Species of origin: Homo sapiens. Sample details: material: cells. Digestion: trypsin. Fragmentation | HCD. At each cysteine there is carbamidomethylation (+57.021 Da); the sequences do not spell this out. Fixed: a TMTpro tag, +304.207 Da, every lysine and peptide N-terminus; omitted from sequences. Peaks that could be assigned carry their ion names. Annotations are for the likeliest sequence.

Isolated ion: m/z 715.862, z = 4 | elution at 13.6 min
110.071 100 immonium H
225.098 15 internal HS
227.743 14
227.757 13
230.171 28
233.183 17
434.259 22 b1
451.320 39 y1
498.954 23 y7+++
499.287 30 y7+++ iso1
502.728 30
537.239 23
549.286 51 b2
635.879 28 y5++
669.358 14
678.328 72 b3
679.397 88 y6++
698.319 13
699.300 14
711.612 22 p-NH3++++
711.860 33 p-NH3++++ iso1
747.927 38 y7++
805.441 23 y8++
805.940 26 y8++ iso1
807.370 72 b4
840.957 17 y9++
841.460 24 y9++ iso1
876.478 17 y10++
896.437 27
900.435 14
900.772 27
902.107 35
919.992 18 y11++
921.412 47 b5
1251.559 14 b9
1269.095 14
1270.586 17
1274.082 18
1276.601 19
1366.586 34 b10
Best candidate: EDEENTSAADHSEEEKK - 0.99
PTMs: only the fixed ones
Calculated mass: 2859.4192 Da
Share of listed intensity explained: 72%
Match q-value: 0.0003
Organism: Homo sapiens
Order not fixed by the main ion series: E13-K16